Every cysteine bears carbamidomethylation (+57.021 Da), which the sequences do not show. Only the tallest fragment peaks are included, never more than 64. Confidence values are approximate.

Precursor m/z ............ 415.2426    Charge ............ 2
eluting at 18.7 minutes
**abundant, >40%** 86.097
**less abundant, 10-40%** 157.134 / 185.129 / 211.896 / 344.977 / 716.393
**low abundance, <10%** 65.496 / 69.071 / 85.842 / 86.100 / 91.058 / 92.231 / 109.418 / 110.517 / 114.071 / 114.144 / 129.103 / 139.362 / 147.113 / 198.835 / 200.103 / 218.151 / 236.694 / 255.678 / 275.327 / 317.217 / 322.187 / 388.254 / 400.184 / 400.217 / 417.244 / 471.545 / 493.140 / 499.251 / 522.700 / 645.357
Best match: IAEQAVAK
Reliability: 99%
PTMs: none | Precursor mass error: +0.2 ppm | Intensity explained: 68% | Backbone bonds with an ion: 6 of 7 | Protein: ATP synthase subunit b (atpF, P27181) | Position in protein: 144-151 | Observed mass: 828.471 Da
Labelled peaks:
86.097 → imm L/I
129.103 → y1-H2O
147.113 → y1
157.134 → a2
185.129 → b2
200.103 → int. QA
218.151 → y2
317.217 → y3
388.254 → y4
400.184 → int. AEQA
645.357 → y6
716.393 → y7

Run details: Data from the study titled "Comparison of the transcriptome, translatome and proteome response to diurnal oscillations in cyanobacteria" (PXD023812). Sample species: Synechocystis sp. PCC 6803 substr. GT-I. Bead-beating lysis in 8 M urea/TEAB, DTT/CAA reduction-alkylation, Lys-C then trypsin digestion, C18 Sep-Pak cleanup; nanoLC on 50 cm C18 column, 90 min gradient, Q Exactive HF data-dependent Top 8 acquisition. Recorded for this sample: strain: PCC 6803 substrain GT-I; material: cells; medium: BG-11; setting: turbidostat photobioreactor, artificial day-night light regime, 7% CO2. Enzyme: trypsin. The instrument was Q Exactive HF, and the fragmentation method was HCD.